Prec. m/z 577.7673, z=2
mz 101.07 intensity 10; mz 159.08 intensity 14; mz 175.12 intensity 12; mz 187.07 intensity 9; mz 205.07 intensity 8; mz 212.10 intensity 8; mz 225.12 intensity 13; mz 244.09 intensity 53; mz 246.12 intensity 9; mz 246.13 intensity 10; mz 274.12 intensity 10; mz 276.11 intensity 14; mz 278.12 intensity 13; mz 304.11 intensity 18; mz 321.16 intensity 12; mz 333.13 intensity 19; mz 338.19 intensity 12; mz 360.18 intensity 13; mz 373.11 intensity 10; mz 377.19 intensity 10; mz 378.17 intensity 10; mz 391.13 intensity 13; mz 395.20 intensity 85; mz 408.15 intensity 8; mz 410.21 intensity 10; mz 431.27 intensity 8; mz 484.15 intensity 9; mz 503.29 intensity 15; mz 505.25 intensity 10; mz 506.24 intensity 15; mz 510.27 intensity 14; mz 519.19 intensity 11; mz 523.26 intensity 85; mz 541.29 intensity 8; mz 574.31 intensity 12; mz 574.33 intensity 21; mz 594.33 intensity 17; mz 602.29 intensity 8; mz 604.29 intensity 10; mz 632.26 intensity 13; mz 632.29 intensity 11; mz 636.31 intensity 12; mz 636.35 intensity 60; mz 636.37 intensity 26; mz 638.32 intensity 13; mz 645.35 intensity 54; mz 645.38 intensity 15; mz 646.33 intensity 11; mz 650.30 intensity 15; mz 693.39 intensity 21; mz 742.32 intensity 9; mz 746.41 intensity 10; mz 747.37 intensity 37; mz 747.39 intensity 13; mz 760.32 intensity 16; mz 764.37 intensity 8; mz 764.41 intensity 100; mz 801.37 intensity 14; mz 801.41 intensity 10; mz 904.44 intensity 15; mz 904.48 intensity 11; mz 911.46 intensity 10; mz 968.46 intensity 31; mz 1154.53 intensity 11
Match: DAGM(ox)QLQGYR
Conf.: firm
Alternative assignments: nothing close
Chemical formula: C47H75N15O17S; Monoisotopic mass: 1153.5186 Da; Matched intensity: 51%; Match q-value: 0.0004; From protein: Aspartate aminotransferase, mitochondrial (Got2, P05202); Residues: 171-180; Organism: Mus musculus; Precursor neutral mass: 1153.520 Da
Marked peaks: 764.41 -> y(6), 395.20 -> y(3), 523.26 -> y(4), 636.35 -> y(5), 244.09 -> b(3), 747.37 -> y(6)-NH3, 968.46 -> y(8), 760.32 -> b(7), 506.24 -> y(4)-NH3, 159.08 -> a(2), 391.13 -> b(4), 632.26 -> b(6), 338.19 -> y(2), 519.19 -> b(5), 505.25 -> y(4)-H2O, 378.17 -> y(3)-NH3, 101.07 -> Imm-Q, 373.11 -> b(4)-H2O, 742.32 -> b(7)-H2O, 187.07 -> b(2)

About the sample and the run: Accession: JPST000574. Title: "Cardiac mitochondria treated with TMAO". Organism(s): Mus musculus. The proteins underwent trypsin digestion. Instrument of acquisition: TripleTOF 5600.